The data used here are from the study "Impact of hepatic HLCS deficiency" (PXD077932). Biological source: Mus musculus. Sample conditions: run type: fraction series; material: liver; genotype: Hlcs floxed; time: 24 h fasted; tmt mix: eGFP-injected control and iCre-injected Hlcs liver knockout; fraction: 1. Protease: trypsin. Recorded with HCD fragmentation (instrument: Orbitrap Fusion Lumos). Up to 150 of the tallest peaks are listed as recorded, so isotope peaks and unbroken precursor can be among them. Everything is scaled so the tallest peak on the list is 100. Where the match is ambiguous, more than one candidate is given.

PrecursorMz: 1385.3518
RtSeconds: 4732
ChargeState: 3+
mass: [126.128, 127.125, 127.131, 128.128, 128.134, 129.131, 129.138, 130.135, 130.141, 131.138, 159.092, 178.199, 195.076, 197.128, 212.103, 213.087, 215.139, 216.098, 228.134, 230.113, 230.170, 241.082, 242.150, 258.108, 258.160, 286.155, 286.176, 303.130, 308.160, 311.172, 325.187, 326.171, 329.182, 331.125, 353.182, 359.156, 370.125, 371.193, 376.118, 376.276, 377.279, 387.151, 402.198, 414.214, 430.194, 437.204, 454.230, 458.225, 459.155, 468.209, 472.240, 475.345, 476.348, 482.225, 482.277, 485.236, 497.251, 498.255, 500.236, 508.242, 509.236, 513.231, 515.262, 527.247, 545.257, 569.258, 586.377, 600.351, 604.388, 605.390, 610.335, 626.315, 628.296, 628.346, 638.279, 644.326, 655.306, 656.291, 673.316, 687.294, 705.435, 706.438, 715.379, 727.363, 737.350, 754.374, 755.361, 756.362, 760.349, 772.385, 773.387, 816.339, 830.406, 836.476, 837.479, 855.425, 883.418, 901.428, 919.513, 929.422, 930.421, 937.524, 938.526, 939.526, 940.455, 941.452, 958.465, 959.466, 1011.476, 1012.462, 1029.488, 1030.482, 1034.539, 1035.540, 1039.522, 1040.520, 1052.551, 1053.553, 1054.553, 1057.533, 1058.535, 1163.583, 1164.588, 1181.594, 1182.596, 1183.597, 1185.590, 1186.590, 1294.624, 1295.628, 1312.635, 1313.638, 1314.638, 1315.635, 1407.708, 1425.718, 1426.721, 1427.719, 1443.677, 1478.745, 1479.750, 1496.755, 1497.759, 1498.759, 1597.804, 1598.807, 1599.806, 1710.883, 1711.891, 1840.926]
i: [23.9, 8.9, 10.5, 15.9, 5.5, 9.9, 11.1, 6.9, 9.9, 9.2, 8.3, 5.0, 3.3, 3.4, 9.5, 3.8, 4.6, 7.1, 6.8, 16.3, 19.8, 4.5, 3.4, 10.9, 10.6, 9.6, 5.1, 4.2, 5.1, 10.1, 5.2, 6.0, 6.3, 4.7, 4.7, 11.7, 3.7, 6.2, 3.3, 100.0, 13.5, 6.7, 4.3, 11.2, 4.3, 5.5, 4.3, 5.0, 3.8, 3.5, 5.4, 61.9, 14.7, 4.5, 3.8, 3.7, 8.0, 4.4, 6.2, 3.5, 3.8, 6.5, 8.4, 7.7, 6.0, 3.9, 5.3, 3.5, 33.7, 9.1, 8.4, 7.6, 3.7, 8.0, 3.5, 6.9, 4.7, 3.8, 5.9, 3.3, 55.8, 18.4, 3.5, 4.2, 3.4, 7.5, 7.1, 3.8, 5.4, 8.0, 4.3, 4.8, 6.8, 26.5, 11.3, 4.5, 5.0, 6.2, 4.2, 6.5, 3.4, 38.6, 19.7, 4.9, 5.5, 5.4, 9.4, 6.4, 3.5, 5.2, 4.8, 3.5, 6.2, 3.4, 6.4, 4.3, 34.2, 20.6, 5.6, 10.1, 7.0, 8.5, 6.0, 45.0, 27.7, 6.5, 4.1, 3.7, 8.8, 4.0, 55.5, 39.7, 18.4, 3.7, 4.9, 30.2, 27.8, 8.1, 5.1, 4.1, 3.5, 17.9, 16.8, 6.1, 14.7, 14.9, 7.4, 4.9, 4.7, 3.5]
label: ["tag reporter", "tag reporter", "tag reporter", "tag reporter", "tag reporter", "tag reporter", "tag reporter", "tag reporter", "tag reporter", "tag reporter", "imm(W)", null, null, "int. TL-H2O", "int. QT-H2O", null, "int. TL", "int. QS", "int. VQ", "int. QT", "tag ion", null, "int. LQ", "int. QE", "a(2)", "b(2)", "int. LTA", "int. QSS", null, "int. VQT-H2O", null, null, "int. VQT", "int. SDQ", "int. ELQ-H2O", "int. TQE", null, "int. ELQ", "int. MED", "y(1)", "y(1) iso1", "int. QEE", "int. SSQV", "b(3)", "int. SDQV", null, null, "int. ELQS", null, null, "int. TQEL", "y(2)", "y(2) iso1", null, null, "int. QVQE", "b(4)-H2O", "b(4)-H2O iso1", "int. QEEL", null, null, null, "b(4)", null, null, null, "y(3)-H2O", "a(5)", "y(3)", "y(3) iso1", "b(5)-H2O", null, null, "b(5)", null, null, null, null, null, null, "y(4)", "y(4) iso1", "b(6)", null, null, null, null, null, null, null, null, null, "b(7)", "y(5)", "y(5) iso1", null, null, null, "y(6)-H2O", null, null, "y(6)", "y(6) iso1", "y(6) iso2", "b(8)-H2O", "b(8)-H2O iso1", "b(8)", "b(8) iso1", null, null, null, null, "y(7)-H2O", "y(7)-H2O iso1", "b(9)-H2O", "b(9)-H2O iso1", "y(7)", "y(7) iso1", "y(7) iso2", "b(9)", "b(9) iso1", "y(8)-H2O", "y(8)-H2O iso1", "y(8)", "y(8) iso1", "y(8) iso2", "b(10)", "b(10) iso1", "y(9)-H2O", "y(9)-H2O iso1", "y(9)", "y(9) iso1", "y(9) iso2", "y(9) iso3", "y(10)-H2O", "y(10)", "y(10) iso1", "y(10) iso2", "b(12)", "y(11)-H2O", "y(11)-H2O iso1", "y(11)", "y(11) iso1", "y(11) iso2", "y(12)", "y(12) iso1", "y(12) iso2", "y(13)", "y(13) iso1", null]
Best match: WVQTLSDQVQEELQSSQVTQELTALMEDTMTEVK(tmt) 0.99
Theoretical neutral mass: 4153.0286 Da; Error: +1.2 ppm; Backbone bonds with an ion: 23 of 33; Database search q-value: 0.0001; Protein match: Apolipoprotein E (Apoe, P08226); Protein positions: 49-82; Species: Mus musculus